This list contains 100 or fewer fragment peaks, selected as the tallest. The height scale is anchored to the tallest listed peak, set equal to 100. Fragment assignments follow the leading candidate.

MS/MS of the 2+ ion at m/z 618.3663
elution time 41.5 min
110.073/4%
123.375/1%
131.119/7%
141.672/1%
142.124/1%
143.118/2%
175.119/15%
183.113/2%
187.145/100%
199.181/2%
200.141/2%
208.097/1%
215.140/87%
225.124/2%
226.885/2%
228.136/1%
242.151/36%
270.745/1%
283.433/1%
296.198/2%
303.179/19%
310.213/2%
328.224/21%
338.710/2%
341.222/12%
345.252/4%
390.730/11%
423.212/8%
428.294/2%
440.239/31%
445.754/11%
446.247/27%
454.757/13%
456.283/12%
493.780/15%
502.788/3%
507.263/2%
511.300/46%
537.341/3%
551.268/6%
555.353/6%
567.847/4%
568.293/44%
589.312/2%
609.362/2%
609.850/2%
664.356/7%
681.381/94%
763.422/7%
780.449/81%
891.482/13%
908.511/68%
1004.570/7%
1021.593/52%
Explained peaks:
y1 175.119
y2 303.179
y3 440.239
y4 568.293
y5 681.381
y6 780.449
y6²⁺ 390.730
y7 908.511
y7²⁺ 454.757
y8 1021.593
y8²⁺ 511.300
y9²⁺ 567.847
b2 215.140
b3 328.224
b4 456.283
b5 555.353
y3-NH3 423.212
y4-NH3 551.268
y5-NH3 664.356
y6-NH3 763.422
y7-NH3 891.482
y7-NH3²⁺ 446.247
y8-NH3 1004.570
y8-NH3²⁺ 502.788
b3-H2O 310.213
b5-H2O 537.341
a2 187.145
precursor-H2O²⁺ 609.362
precursor-NH3²⁺ 609.850
internal QV-CO 200.141
internal QV 228.136
internal LQ 242.151
internal LQV 341.222
immonium H 110.073
Sequences that fit:
1. TLLQVLQHQR, 99%
PTMs: none; Explained intensity: 93%; Bonds covered: 9 of 9; Source protein: Tetratricopeptide repeat protein 4 (TTC4, O95801); Protein positions: 345-354; Neutral mass: 1234.718 Da; Order not shown by the fragments: none

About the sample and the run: Sample organism: Homo sapiens. The spectra were recorded with HCD fragmentation.